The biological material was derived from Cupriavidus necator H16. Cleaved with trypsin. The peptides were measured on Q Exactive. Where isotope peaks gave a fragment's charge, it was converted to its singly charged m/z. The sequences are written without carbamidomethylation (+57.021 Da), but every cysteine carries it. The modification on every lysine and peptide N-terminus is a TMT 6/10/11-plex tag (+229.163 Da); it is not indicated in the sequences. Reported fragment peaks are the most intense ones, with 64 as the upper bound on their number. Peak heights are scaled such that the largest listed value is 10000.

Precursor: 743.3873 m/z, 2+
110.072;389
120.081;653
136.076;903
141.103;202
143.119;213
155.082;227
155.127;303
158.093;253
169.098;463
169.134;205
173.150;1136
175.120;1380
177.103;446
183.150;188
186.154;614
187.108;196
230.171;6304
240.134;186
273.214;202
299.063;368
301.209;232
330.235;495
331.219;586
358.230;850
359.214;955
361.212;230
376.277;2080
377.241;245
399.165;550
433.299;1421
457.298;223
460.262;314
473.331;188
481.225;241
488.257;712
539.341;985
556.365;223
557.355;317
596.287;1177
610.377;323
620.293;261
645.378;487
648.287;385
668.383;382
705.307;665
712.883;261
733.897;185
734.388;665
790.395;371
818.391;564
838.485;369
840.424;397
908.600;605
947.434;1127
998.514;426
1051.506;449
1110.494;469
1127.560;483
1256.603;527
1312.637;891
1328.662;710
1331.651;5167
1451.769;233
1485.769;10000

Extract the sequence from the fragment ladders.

The 2+ precursor ion, m/z 743.3873, has neutral mass 1484.760 Da.

Series: y; read from: C-terminus; start: water plus a proton (19.018):
y1 376.277: +357.259 = K(+229.16)
y2 539.341: +163.064 = Y
y3 668.383: +129.042 = E
y5 838.485: +170.102 = a mass that would fit A + V, or G + L/I
y6 998.514: +160.029 = C(+57.02)
y7 1127.560: +129.046 = E
From the final y ion to the whole peptide (MH+): 358.21 = E with the terminal +229.16

Start at 1.007 (a proton) and follow the b series from the N-terminus:
b1 359.214: +358.207 = E with the terminal +229.16
b2 488.257: +129.043 = E
b3 648.287: +160.030 = C(+57.02)
b4 705.307: +57.020 = G
b5 818.391: +113.084 = L/I
b6 947.434: +129.043 = E
b7 1110.494: +163.060 = Y
Difference between MH+ less water and the last b ion: 357.26 = K(+229.16)

The assignment is EECGLEYK, and calculation gives its mass as 1484.759 Da. The ladders do not distinguish L from I.

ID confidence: 0.99
Interpreted peaks:
y1: 376.277
y2: 539.341
y3: 668.383
y5: 838.485
y6: 998.514
y7: 1127.560
b1: 359.214
b2: 488.257
b3: 648.287
b4: 705.307
b5: 818.391
b6: 947.434
b7: 1110.494
a1: 331.219
a2: 460.262
a3: 620.293
a5: 790.395
prec-H2O 2+: 734.388
prec: 1485.769
immonium Y: 136.076
whole tag: 230.171